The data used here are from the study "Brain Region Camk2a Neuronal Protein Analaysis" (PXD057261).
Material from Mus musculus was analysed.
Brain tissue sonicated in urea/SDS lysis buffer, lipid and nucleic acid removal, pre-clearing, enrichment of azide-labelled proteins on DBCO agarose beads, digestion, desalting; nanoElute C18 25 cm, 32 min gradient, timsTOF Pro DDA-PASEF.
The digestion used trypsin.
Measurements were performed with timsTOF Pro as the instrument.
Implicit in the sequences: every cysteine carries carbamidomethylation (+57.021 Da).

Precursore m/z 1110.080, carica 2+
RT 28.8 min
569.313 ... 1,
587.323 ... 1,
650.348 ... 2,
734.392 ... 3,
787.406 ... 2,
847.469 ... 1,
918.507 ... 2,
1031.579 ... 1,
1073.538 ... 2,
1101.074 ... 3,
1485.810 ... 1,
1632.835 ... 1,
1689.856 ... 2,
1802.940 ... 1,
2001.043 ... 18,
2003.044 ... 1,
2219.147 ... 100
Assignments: 569.31 [b6-H2O] | 587.32 [b6] | 650.35 [y6] | 734.39 [b7] | 787.41 [y7] | 847.47 [b8] | 918.51 [b9] | 1073.54 [y10] | 1101.07 [precursor-H2O 2+] | 1632.84 [y15] | 1689.86 [y16] | 1802.94 [y17] | 2001.04 [y19] | 2219.15 [precursor]
Best hit: AFPTLGFLALDASQHSSLSTR - confident, 99%
Calculated monoisotopic mass: 2218.1382 Da | Share of listed intensity explained: 98% | Backbone bonds with an ion: 10 of 20 | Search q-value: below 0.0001 | Protein match: Thioredoxin domain-containing protein 15 (Txndc15, Q6P6J9) | Protein positions: 220-240 | Species: Mus musculus | Observed mass: 2218.145 Da | Stretches of unproven order: A1-F2, P3-T4, L10-D11, A12-Q14, S16-R21